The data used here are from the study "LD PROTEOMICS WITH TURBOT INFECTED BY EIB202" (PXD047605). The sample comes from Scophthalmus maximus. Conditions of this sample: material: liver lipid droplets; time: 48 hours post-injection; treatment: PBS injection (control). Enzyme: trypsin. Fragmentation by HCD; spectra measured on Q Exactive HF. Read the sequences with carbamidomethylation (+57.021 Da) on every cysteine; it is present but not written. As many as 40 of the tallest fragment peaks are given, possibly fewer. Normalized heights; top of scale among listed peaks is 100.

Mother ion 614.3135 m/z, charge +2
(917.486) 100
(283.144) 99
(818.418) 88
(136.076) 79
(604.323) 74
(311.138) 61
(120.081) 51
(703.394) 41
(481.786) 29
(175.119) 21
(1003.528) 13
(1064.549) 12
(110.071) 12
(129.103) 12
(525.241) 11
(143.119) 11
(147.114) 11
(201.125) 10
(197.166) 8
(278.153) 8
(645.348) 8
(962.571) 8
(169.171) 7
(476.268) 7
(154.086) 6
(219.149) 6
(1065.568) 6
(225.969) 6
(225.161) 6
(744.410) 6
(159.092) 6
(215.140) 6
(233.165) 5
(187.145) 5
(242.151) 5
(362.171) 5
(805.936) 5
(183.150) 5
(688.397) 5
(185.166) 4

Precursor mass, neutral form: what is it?
Mass (neutral) 1226.612 Da, computed as (m/z − 1.00728) × 2.

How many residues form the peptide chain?
The peptide has 11 residues.

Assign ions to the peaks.
175.119,y1
476.268,y4
604.323,y6
703.394,y7
818.418,y8
917.486,y9
1064.549,y10
311.138,b2
283.144,a2
362.171,FVD internal
120.081,F immonium
136.076,Y immonium

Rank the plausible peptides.
1) YFVDVGAMAVR - 99%